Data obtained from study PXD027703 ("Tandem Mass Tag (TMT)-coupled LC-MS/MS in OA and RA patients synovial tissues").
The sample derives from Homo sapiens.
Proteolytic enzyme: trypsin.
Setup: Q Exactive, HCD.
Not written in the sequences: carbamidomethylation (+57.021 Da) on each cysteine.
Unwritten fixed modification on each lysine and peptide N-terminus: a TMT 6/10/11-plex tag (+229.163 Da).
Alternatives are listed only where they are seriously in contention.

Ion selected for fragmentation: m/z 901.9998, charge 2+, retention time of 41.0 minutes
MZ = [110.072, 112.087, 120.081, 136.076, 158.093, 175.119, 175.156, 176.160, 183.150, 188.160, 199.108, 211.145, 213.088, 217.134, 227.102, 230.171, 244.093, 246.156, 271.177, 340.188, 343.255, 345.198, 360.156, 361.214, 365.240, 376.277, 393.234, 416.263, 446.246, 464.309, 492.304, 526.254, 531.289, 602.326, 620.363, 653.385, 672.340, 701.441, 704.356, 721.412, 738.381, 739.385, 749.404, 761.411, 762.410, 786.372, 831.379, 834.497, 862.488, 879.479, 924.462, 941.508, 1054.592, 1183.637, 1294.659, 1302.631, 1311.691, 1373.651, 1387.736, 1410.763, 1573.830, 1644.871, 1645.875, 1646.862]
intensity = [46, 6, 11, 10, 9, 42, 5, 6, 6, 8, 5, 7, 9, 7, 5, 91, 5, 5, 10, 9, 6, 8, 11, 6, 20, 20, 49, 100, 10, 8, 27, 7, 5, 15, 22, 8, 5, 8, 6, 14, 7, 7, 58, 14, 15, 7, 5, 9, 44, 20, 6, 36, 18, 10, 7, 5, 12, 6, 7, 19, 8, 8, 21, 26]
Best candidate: YVQELPLEADGALR
ID confidence: firm
Other possibilities: none
Molecular formula: C78[13C]4H132N19[15N]O25
Share of listed intensity explained: 66%
Backbone bonds with an ion: 9 of 13
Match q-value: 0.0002
Protein: von Willebrand factor A domain-containing protein 5A (VWA5A, O00534)
Precursor neutral mass: 1801.985 Da
Order not fixed by the main ion series: P6-E8, G11-L13
Assignments:
* 175.119 = y(1)
* 416.263 = y(4)
* 531.289 = y(5)
* 602.326 = y(6)
* 941.508 = y(9)
* 1054.592 = y(10)
* 1183.637 = y(11)
* 1311.691 = y(12)
* 1410.763 = y(13)
* 393.234 = b(1)
* 492.304 = b(2)
* 620.363 = b(3)
* 749.404 = b(4)
* 862.488 = b(5)
* 1387.736 = b(10)
* 158.093 = y(1)-NH3
* 271.177 = y(2)-NH3
* 1294.659 = y(12)-NH3
* 365.240 = a(1)
* 464.309 = a(2)
* 721.412 = a(4)
* 834.497 = a(5)
* 183.150 = internal LP-CO
* 211.145 = internal LP
* 244.093 = internal ADG
* 340.188 = internal ELP
* 526.254 = internal PLEAD
* 112.087 = imm. R-NH3
* 136.076 = imm. Y
* 230.171 = whole tag